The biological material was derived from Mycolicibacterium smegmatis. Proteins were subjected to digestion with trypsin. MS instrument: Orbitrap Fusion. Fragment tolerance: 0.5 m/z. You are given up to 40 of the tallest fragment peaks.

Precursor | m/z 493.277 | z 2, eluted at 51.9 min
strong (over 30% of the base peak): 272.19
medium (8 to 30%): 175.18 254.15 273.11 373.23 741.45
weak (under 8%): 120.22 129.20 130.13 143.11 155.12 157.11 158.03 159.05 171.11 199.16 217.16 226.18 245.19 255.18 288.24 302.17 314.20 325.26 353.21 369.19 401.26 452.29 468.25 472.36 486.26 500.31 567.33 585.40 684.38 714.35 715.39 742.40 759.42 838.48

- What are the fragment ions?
  m/z 175.18: y1+ +R
m/z 272.19: y2+ +P
m/z 585.40: y5+ +VVD
m/z 741.45: y7+ +GV
m/z 245.19: b2+ +FP
m/z 302.17: b3+ +G
m/z 401.26: b4+ +V
m/z 500.31: b5+ +V
m/z 714.35: b7+ +VD
m/z 157.11: y1-H2O+
m/z 254.15: y2-H2O+
m/z 369.19: y3-H2O+
m/z 468.25: y4-H2O+
m/z 567.33: y5-H2O+
m/z 217.16: a2+
m/z 373.23: a4+
m/z 472.36: a5+
m/z 715.39: b7+ 13C
m/z 742.40: y7+ 13C

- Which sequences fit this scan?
  1) FPGVVVDPR [very strong]

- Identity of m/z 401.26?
  The m/z 401.26 peak is b4+, meaning the first 4 residues (FPGV), charge 1+.

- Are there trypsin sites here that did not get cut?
  No missed cleavages.

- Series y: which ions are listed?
  y1, y2, y5 and y7.